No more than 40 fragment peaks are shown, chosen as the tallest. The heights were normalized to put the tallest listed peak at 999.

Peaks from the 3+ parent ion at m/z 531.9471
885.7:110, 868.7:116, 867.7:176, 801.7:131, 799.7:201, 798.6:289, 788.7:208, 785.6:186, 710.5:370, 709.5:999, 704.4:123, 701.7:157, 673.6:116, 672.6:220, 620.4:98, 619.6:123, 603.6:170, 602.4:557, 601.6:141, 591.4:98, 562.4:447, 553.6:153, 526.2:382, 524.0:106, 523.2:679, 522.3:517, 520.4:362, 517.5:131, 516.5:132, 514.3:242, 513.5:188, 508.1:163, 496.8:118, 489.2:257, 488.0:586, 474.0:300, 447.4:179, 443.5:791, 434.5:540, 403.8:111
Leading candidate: RFEEFPSVLDINK - confident
Precursor mass error: -0.2 ppm
Explained intensity: 46%
From protein: 3-hydroxyacyl-[acyl-carrier-protein] dehydratase (SELMODRAFT_4755, D8T9Y5)
Measured neutral mass: 1592.819 Da
Residues the ladder does not order: R1-E4, D10-K13
Annotated peaks:
489.2	y4
602.4	y5
701.7	y6
788.7	y7
885.7	y8
443.5	y8++
562.4	b4
709.5	b5
403.8	b6++
447.4	b7++
496.8	b8++
553.6	b9++
526.2	p-H2O+++
603.6	y5 iso1
710.5	b5 iso1

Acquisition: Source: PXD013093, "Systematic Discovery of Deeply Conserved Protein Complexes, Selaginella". The sample under study is from Selaginella moellendorffii. Conditions of this sample: run type: fraction series; material: green tissue; extract: native protein extract, size exclusion chromatography; fraction: SEC fraction 12. The peptides result from digestion with trypsin. The instrument was Orbitrap Fusion Lumos. Expect fragment mass errors of up to 0.5 m/z.